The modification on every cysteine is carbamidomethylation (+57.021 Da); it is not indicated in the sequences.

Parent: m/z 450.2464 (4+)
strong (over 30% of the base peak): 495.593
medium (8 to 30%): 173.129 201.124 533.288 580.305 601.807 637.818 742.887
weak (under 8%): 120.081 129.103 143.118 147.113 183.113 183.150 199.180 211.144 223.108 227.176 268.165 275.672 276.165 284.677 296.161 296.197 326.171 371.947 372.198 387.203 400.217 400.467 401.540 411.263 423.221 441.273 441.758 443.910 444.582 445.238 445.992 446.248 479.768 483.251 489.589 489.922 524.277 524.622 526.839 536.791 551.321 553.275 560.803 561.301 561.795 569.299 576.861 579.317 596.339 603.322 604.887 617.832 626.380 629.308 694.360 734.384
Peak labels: y6++ = 423.221, y7++ = 479.768, y8++ = 536.791, y9++ = 580.305, y9+++ = 387.203, y10++ = 637.818, y11++ = 694.360, y12++ = 742.887, y12+++ = 495.593, y12++++ = 371.947, y13+++ = 533.288, y13++++ = 400.217, b2 = 201.124, b4 = 411.263, y3-H2O = 445.238, y10-NH3++ = 629.308, b2-H2O = 183.113, b3-H2O = 296.197, a2 = 173.129, p-NH3++++ = 445.992, int IP-CO = 183.150, int IP = 211.144, int PLD = 326.171, y12++++ isotope = 372.198, y13++++ isotope = 400.467
Peptide: ISIPLDSNLRPEKCR (99%)
Modifications: only the fixed ones | Elemental formula: C76H132N24O24S | Calculated monoisotopic mass: 1796.9567 Da | Mass error: -0.1 ppm | Backbone bonds with an ion: 8 of 14 | Order not shown by the fragments: I1-S2, R10-R15

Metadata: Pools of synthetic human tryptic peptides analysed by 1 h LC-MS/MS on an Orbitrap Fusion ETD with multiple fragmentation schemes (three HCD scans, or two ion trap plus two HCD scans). Sample details: run type: standard. Peptides were fragmented with HCD. Source: synthetic peptides.